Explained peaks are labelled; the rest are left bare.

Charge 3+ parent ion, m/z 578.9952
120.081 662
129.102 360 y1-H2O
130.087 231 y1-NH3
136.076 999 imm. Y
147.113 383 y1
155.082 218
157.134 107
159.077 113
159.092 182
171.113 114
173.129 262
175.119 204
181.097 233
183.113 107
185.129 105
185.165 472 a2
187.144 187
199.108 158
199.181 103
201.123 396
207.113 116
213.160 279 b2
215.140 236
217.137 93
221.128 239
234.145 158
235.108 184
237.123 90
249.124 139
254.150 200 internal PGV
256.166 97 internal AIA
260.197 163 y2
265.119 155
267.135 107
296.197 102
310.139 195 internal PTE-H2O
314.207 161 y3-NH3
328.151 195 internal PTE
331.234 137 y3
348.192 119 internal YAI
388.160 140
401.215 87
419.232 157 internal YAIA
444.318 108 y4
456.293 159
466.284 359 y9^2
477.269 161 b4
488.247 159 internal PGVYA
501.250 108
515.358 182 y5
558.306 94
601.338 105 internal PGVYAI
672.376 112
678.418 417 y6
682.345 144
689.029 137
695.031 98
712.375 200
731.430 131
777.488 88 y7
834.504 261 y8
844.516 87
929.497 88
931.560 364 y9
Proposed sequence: VLYTPTEPGVYAIAIK [very strong, 98%]
Modifications: none | Chemical formula: C83H131N17O23 | Theoretical neutral mass: 1733.9604 Da | Share of listed intensity explained: 50% | Bond coverage: 11 of 15 | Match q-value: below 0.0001 | Neutral mass: 1733.964 Da | Order not shown by the fragments: V1-L2, Y3-T4, P5-E7

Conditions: Proteins were subjected to digestion with trypsin. Frag. method: HCD.